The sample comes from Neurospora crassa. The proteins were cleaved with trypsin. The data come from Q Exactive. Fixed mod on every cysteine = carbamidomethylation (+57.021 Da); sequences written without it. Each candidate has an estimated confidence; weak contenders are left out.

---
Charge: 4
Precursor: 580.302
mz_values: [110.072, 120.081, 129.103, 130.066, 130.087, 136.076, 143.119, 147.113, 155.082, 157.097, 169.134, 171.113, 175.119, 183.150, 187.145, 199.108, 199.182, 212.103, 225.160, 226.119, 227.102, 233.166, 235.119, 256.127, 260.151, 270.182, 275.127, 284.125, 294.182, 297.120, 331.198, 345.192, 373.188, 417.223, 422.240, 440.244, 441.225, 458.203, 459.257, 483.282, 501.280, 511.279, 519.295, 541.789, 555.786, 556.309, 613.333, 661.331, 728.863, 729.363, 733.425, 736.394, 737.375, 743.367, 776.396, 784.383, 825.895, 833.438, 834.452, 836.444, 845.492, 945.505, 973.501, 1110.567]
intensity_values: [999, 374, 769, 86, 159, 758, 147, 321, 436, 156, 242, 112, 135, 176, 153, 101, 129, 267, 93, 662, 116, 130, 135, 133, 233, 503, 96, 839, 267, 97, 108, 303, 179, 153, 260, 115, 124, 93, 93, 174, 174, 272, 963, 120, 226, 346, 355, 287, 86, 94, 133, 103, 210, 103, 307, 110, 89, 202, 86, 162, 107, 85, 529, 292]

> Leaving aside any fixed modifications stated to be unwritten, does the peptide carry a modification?
No, nothing to report.

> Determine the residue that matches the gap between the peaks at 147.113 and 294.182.
Between the peaks lies a gap of 147.069, matching phenylalanine (F), for which the residue mass is 147.068.

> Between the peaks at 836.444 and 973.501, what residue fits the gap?
A residue mass of 137.059, that of histidine (H), matches the observed gap of 137.057.

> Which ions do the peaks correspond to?
147.113 y1 | 294.182 y2 | 422.240 y4 | 519.295 y5 | 260.151 y5++ | 733.425 y7 | 440.244 b3 | 511.279 b4 | 737.375 b6 | 836.444 b7 | 973.501 b8 | 1110.567 b9 | 555.786 b9++ | 661.331 b11++ | 441.225 b11+++ | 129.103 y1-H2O | 130.087 y1-NH3 | 784.383 b13-H2O++ | 483.282 a4 | 945.505 a8 | 155.082 internal PG | 199.108 internal PE-CO | 212.103 internal PN | 226.119 internal PGA | 227.102 internal PE | 235.119 internal HP | 275.127 internal HH | 373.188 internal PGAF | 110.072 H immonium | 120.081 F immonium | 136.076 Y immonium

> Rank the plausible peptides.
RPWAPEVHHPNYTTLPGAFK
Estimated confidence: 99%
Runners-up: n/a

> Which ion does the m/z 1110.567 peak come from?
The peak at m/z 1110.567 is b9: the first 9 residues (RPWAPEVHH), charge 1+.

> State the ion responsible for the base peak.
At m/z 110.072 the ion is H immonium, which denotes the immonium ion of histidine.

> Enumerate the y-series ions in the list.
y1, y2, y4, y5 and y7.